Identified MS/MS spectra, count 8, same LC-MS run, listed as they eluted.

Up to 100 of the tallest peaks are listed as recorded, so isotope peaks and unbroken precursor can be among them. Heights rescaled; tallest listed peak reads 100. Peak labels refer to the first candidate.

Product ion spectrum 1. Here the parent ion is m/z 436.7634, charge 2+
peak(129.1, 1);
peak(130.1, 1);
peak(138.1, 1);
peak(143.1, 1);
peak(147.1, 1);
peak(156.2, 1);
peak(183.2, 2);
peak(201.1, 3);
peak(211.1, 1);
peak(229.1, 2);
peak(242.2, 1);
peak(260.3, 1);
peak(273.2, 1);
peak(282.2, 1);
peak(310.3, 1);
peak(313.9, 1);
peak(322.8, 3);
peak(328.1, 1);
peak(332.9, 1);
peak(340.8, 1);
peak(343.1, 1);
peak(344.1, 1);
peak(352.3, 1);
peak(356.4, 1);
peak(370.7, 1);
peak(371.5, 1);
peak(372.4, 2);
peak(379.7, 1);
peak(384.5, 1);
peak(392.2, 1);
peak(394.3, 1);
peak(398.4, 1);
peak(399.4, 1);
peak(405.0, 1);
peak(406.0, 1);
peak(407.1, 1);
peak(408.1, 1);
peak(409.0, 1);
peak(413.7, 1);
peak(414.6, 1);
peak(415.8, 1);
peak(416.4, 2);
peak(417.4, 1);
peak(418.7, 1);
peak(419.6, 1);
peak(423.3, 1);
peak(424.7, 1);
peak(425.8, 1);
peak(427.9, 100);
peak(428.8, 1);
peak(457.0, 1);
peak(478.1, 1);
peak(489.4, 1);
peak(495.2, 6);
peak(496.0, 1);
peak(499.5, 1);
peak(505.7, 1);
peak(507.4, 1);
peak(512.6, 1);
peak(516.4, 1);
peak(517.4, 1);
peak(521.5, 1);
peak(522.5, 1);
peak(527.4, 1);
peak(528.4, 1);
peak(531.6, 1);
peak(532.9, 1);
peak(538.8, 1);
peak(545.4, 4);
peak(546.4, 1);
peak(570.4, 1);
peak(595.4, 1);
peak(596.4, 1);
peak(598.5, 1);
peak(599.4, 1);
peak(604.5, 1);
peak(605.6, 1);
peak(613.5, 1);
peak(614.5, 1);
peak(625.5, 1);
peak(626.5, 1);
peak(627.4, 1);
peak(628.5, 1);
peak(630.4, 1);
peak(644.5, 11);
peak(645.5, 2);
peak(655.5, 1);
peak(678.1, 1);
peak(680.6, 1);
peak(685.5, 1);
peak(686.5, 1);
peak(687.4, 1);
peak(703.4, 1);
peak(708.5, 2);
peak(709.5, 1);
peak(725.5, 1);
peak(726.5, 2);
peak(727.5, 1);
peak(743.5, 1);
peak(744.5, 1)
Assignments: 416.4 is y3, 545.4 is y4, 644.5 is y5, 322.8 is y5++, 372.4 is y6++, 229.1 is b2, 708.5 is b6-H2O, 201.1 is a2, 427.9 is precursor-H2O++, 417.4 is y3 isotope, 546.4 is y4 isotope, 645.5 is y5 isotope, 709.5 is b6-H2O isotope
Possible peptides:
1. EVVERIK [0.99]
Chemical formula: C38H69N11O12
Error: -0.5 ppm
Matched intensity: 75%
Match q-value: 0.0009
Taxon: Bacillus subtilis
Neutral mass: 871.512 Da
Order not shown by the fragments: R5-K7

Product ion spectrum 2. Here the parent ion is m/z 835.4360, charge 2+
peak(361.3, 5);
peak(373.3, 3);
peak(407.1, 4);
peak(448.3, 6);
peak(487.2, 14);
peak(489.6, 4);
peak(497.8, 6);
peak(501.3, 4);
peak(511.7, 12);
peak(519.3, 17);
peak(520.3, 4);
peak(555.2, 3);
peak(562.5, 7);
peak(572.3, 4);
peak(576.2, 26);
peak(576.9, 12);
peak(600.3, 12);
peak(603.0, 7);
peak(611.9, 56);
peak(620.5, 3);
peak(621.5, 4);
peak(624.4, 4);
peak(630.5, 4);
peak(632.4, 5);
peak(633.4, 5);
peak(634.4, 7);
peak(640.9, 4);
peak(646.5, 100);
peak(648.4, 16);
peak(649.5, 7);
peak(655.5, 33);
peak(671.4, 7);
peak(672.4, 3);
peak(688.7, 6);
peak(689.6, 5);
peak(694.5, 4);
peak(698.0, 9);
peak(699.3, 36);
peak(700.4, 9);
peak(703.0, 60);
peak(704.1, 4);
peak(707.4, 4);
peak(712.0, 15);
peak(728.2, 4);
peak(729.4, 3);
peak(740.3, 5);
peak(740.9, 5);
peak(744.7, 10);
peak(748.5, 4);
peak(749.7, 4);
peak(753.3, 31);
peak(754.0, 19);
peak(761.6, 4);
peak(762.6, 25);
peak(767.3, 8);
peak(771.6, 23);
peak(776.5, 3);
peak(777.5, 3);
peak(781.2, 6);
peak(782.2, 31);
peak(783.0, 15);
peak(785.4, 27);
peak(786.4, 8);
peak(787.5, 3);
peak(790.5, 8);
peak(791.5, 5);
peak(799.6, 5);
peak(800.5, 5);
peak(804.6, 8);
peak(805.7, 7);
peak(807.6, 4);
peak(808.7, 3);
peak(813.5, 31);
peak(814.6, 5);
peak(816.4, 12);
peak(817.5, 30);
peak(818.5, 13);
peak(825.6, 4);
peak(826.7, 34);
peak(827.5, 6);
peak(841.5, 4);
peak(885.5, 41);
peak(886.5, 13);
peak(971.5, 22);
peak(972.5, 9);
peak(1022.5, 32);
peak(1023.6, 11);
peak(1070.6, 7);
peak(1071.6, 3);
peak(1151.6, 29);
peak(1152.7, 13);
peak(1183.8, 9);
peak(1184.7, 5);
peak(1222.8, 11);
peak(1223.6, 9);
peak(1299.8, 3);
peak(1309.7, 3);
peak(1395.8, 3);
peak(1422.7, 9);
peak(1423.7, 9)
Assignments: 361.3 is y3, 448.3 is y4, 519.3 is y5, 648.4 is y6, 785.4 is y7, 971.5 is y8, 1070.6 is y9, 1183.8 is y10, 487.2 is b4, 600.3 is b5, 699.3 is b6, 885.5 is b7, 1022.5 is b8, 511.7 is b8++, 1151.6 is b9, 611.9 is b10++, 1309.7 is b11, 655.5 is b11++, 1422.7 is b12, 712.0 is b12++, 762.6 is b13++, 501.3 is y5-H2O, 767.3 is y7-H2O, 572.3 is a5, 671.4 is a6, 826.7 is precursor-H2O++, 520.3 is y5 isotope, 649.5 is y6 isotope, 700.4 is b6 isotope, 786.4 is y7 isotope, 886.5 is b7 isotope, 972.5 is y8 isotope, 1023.6 is b8 isotope, 1071.6 is y9 isotope, 1152.7 is b9 isotope, 1184.7 is y10 isotope, 1423.7 is b12 isotope
Possible peptides:
1. TNRDIVWHEASITK [0.99]
Chemical formula: C73H116N22O23
Error: -0.6 ppm
Matched intensity: 47%
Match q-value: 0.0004
Taxon: Bacillus subtilis
Neutral mass: 1668.857 Da
Order not shown by the fragments: T1-D4

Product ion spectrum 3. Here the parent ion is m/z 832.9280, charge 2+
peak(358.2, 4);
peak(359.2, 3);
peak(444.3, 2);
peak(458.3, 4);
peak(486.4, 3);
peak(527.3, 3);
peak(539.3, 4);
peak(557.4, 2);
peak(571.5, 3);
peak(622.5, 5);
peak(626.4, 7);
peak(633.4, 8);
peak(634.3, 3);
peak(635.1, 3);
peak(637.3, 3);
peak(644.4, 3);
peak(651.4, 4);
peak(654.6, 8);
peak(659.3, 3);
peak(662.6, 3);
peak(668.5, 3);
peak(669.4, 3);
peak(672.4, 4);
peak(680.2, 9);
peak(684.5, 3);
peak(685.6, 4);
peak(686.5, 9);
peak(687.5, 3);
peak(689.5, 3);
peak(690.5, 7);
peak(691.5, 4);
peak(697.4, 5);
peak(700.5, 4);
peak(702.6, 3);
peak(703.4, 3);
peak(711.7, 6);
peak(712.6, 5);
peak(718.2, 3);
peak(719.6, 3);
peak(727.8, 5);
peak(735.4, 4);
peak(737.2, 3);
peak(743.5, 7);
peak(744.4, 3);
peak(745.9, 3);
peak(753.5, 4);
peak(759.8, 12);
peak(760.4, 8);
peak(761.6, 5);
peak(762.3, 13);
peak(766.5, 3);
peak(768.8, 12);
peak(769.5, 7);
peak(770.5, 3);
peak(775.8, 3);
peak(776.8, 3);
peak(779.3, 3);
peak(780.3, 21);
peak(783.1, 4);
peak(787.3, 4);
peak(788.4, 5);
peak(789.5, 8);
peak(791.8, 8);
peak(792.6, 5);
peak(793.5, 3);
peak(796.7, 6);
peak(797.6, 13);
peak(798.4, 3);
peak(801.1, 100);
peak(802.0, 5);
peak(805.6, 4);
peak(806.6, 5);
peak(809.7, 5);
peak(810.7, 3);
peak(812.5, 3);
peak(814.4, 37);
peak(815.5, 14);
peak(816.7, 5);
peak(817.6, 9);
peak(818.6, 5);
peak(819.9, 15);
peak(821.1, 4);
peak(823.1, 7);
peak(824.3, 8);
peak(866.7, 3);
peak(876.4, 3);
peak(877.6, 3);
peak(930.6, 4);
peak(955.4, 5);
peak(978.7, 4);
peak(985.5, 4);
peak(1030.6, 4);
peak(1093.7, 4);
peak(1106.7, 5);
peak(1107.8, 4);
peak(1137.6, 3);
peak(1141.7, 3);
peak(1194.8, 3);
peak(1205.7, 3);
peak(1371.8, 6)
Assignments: 680.2 is y5, 817.6 is y6, 930.6 is y7, 1093.7 is y8, 654.6 is y10++, 358.2 is b3, 735.4 is b6, 985.5 is b8, 1141.7 is b9, 1371.8 is b11, 686.5 is b11++, 759.8 is b12++, 824.3 is precursor-H2O++, 818.6 is y6 isotope
Possible peptides:
1. IEDLTYLHRMVM[Oxidation]K [0.85]
Chemical formula: C73H121N19O21S2
Error: -0.7 ppm
Matched intensity: 14%
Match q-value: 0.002
Taxon: Bacillus subtilis
Neutral mass: 1663.841 Da
Order not shown by the fragments: I1-D3, L4-T5, M10-V11

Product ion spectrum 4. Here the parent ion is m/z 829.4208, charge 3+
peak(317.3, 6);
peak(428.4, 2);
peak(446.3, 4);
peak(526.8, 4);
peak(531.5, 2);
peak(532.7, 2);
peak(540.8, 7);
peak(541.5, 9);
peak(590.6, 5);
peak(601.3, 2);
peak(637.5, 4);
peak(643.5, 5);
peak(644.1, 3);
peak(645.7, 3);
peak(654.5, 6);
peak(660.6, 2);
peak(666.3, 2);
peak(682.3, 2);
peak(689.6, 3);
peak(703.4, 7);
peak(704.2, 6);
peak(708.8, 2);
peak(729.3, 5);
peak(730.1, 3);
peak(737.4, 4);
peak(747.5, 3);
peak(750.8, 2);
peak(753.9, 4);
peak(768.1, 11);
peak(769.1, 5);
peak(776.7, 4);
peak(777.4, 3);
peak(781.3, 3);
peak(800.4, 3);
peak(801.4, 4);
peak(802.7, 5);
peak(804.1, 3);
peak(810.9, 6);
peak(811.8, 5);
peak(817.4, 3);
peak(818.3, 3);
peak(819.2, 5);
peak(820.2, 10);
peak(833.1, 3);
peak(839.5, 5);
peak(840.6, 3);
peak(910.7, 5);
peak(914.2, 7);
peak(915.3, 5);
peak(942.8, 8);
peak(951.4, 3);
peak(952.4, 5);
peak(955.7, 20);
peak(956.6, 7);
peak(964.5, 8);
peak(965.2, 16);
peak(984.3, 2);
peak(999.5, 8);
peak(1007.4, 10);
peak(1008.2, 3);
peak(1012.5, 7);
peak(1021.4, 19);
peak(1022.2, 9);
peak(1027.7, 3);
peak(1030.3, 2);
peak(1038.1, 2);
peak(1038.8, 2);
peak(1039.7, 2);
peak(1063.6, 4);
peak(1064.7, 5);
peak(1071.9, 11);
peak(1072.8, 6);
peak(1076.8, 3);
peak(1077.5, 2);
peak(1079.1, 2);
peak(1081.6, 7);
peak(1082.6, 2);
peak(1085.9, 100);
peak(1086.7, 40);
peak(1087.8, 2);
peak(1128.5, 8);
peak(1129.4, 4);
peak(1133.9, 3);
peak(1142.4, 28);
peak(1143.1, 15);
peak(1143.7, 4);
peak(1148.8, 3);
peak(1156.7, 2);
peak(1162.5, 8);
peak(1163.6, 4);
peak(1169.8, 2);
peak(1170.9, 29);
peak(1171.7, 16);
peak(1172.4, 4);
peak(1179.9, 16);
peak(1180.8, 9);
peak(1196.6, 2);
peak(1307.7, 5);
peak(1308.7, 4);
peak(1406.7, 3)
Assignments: 317.3 is y3, 446.3 is y4, 952.4 is y8, 1081.6 is y9, 1307.7 is y11, 1406.7 is y12, 951.4 is b7, 768.1 is b12++, 964.5 is b15++, 1021.4 is b16++, 1085.9 is b17++, 1142.4 is b18++, 1170.9 is b19++, 955.7 is b15-H2O++, 1082.6 is y9 isotope, 1308.7 is y11 isotope
Possible peptides:
1. LYRSFRQEVPEEEYTIELGK [0.99]
Chemical formula: C112H172N28O36
Error: -3.3 ppm
Matched intensity: 36%
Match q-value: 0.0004
Taxon: Bacillus subtilis
Neutral mass: 2485.241 Da
Order not shown by the fragments: L1-Q7, P10-E11, E13-T15

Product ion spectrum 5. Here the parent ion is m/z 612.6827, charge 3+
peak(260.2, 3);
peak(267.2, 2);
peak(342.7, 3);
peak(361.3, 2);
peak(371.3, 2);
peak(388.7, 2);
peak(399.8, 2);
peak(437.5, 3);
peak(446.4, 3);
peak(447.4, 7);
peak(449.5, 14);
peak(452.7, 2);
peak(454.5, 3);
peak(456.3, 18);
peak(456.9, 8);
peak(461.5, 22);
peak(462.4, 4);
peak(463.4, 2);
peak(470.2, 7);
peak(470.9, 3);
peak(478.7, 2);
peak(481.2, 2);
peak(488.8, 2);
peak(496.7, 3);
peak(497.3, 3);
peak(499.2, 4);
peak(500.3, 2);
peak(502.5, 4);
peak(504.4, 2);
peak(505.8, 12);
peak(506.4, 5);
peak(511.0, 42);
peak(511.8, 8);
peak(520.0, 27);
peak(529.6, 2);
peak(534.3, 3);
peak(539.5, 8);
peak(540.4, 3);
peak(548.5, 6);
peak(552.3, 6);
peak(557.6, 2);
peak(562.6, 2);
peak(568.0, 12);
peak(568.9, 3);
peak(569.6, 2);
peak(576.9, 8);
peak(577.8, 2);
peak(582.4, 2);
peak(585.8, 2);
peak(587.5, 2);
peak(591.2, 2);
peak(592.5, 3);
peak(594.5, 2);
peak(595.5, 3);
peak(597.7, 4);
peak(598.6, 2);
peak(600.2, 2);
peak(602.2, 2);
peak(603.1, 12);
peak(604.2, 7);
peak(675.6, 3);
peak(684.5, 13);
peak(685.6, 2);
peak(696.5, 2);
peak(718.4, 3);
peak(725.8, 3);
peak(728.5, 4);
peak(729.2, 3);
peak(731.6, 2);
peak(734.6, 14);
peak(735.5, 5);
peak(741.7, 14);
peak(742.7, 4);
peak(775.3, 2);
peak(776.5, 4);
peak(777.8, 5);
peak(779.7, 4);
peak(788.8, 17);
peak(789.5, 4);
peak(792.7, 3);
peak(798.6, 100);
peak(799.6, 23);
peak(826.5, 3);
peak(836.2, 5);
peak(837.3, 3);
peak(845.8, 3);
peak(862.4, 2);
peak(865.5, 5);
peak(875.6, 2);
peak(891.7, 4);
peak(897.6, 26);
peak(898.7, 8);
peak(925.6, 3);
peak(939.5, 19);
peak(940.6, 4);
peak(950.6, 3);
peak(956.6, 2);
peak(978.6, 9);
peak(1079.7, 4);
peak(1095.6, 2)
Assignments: 260.2 is y2, 684.5 is y6, 741.7 is y7, 798.6 is y8, 399.8 is y8++, 897.6 is y9, 449.5 is y9++, 788.8 is y15++, 504.4 is b4, 776.5 is b7, 939.5 is b8, 520.0 is b9++, 1095.6 is b10, 456.3 is y4-H2O, 461.5 is b8-H2O++, 511.0 is b9-H2O++, 539.5 is b10-H2O++, 568.0 is b11-H2O++, 685.6 is y6 isotope, 742.7 is y7 isotope, 799.6 is y8 isotope, 898.7 is y9 isotope, 940.6 is b8 isotope
Possible peptides:
1. LFSRGNTYVGGPITLIK [0.99]
Chemical formula: C85H138N22O23
Error: -2.3 ppm
Matched intensity: 57%
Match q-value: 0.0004
Taxon: Bacillus subtilis
Neutral mass: 1835.026 Da
Order not shown by the fragments: L1-F2, S3-R4, G5-T7, P12-L15, I16-K17

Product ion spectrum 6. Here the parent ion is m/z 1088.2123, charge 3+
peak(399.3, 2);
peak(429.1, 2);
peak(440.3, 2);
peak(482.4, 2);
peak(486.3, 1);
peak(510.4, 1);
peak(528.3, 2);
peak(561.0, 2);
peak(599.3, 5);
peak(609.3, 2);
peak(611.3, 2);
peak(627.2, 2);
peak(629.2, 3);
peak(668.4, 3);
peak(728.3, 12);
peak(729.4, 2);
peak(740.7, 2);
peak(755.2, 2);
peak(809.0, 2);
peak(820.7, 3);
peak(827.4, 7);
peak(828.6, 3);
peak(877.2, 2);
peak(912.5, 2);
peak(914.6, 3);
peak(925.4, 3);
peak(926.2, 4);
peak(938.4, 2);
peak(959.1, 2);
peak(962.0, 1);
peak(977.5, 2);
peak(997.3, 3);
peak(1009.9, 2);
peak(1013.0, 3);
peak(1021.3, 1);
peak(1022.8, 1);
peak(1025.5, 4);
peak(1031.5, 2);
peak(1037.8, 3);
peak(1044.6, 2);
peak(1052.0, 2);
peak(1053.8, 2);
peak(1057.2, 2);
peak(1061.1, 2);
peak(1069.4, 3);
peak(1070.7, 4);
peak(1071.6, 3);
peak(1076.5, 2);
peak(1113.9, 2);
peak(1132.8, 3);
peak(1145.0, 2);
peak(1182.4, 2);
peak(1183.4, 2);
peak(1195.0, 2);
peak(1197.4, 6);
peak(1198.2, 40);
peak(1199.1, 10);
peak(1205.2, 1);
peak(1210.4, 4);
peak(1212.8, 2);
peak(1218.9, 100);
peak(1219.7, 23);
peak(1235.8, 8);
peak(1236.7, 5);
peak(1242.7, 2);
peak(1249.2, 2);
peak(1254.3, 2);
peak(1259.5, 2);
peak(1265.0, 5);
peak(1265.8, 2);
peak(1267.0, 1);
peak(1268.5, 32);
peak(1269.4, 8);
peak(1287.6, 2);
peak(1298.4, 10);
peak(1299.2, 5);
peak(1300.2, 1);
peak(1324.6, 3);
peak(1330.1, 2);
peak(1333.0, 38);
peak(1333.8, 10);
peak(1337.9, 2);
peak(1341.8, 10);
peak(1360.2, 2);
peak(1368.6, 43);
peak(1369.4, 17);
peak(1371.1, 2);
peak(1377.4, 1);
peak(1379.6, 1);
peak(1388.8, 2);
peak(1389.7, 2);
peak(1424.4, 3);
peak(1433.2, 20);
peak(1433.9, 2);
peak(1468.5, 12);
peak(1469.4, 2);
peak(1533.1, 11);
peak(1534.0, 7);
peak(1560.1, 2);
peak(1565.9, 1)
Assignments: 668.4 is y5, 914.6 is y7, 1218.9 is y22++, 1268.5 is y23++, 1333.0 is y24++, 1368.6 is y25++, 1433.2 is y26++, 1468.5 is y27++, 1533.1 is y28++, 528.3 is b5, 599.3 is b6, 728.3 is b7, 827.4 is b8, 1298.4 is b25++, 729.4 is b7 isotope
Possible peptides:
1. VVEAEAEVPLAMAEALREGNIGVMDYMNIK [0.99]
Chemical formula: C141H232N36O46S3
Error: +2.1 ppm
Matched intensity: 50%
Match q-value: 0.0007
Taxon: Bacillus subtilis
Neutral mass: 3261.615 Da
Order not shown by the fragments: P9-V23, M24-D25, Y26-K30

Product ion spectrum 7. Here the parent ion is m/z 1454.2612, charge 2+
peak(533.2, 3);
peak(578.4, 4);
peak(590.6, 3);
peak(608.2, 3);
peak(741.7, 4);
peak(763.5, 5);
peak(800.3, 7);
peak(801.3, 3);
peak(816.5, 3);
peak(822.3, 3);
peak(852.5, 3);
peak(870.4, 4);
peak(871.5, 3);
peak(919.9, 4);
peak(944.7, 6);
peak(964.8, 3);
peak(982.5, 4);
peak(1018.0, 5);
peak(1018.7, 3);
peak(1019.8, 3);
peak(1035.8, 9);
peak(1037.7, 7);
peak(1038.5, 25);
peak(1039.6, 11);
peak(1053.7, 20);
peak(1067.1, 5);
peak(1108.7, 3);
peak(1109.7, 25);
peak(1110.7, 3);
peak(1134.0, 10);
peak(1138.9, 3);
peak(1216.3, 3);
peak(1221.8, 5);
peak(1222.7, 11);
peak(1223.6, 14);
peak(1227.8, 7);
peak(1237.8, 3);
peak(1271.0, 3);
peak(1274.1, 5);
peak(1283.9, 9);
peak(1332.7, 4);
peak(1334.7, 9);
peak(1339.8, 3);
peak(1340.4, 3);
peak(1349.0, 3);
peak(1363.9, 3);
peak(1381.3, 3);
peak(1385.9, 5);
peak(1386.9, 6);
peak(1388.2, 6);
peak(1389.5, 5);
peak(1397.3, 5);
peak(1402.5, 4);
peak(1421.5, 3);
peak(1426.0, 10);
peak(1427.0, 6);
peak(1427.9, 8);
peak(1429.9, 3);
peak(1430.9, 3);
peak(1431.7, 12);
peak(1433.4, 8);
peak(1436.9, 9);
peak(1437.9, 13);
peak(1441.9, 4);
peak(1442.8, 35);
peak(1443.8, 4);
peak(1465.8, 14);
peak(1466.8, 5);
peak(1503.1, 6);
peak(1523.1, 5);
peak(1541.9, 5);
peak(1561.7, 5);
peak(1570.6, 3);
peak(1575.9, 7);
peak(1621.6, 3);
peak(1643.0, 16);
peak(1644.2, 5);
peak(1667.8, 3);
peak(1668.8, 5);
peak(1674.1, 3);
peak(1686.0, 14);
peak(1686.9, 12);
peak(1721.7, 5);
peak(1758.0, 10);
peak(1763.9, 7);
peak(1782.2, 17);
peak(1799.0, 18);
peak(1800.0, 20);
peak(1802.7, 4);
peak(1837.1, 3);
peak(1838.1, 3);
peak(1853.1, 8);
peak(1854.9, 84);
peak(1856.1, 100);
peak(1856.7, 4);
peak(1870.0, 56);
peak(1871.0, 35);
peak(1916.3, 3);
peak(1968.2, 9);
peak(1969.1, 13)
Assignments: 578.4 is y5, 870.4 is y7, 1038.5 is y9, 1109.7 is y10, 1222.7 is y11, 1385.9 is y12, 1442.8 is y13, 1541.9 is y14, 1643.0 is y15, 1758.0 is y16, 1854.9 is y17, 1968.2 is y18, 1053.7 is b11, 1465.8 is b15, 1523.1 is b16, 1686.0 is b17, 1799.0 is b18, 1870.0 is b19, 852.5 is y7-H2O, 1837.1 is y17-H2O, 1035.8 is b11-H2O, 1667.8 is b17-H2O, 1853.1 is b19-NH3, 1237.8 is a13, 1437.9 is a15, 871.5 is y7 isotope, 1039.6 is y9 isotope, 1110.7 is y10 isotope, 1443.8 is y13 isotope, 1466.8 is b15 isotope, 1644.2 is y15 isotope, 1686.9 is b17 isotope, 1800.0 is b18 isotope, 1838.1 is y17-H2O isotope, 1856.1 is y17 isotope, 1871.0 is b19 isotope, 1969.1 is y18 isotope
Possible peptides:
1. VIDAGASVINLPDTVGYLAPAEYGNIFK [0.90]
Chemical formula: C134H207N31O41
Error: +0.4 ppm
Matched intensity: 66%
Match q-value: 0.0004
Taxon: Bacillus subtilis
Neutral mass: 2906.508 Da
Order not shown by the fragments: V1-N10, P20-A21, E22-Y23, G24-K28

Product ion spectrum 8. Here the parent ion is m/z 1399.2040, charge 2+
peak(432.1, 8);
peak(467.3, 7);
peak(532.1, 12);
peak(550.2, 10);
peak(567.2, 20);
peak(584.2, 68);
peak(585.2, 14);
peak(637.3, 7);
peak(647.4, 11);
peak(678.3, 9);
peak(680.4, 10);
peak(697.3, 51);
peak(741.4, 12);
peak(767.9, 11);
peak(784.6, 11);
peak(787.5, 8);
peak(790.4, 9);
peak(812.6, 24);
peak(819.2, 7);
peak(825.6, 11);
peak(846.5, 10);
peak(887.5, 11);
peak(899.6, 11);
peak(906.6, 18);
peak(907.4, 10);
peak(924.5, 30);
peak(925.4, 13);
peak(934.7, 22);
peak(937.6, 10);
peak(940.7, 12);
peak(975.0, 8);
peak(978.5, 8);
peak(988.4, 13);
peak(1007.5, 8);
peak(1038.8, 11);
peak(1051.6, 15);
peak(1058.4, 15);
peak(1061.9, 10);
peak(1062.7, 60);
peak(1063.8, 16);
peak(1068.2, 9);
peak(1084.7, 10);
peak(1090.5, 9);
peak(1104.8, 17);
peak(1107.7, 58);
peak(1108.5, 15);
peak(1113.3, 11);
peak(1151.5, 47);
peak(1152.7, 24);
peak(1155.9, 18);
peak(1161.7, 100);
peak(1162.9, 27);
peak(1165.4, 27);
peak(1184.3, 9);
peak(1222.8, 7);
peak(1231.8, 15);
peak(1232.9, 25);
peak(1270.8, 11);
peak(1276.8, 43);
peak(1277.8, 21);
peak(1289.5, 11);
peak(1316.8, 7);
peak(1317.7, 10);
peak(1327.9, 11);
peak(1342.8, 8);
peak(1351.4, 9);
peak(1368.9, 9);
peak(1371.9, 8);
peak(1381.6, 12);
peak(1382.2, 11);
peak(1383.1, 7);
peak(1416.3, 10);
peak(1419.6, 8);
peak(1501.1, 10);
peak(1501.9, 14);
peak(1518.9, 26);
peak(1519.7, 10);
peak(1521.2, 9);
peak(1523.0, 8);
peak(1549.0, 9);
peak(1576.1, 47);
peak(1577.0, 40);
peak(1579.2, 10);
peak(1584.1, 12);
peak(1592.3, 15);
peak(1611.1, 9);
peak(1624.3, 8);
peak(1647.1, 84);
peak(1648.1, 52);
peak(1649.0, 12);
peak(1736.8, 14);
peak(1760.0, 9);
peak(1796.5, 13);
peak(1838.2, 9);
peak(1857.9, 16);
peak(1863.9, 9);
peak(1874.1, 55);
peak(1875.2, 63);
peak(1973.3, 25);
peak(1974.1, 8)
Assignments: 812.6 is y7, 899.6 is y8, 1062.7 is y9, 1161.7 is y10, 1276.8 is y11, 1518.9 is y13, 1576.1 is y14, 1647.1 is y15, 1760.0 is y16, 1874.1 is y17, 937.6 is y17++, 1973.3 is y18, 1107.7 is y20++, 1165.4 is y21++, 584.2 is b5, 697.3 is b6, 924.5 is b8, 1151.5 is b10, 1371.9 is y12-H2O, 1501.9 is y13-NH3, 567.2 is b5-NH3, 680.4 is b6-NH3, 585.2 is b5 isotope, 925.4 is b8 isotope, 1063.8 is y9 isotope, 1277.8 is y11 isotope, 1519.7 is y13 isotope, 1577.0 is y14 isotope, 1648.1 is y15 isotope, 1875.2 is y17 isotope, 1974.1 is y18 isotope
Possible peptides:
1. [Gln->pyro-Glu]-QNENDIQVNIAGEIDVYSAPVLREK [0.99]
Chemical formula: C121H193N33O43
Error: +0.2 ppm
Matched intensity: 57%
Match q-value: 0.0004
Taxon: Bacillus subtilis
Neutral mass: 2796.393 Da
Order not shown by the fragments: Q1-N4, E13-I14, A19-K25

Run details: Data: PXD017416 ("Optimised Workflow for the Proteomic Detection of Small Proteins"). Sample species: Bacillus subtilis subsp. subtilis str. 168. Protease used: trypsin. Fragmentation = CID. Expect fragment mass errors of up to 0.5 m/z.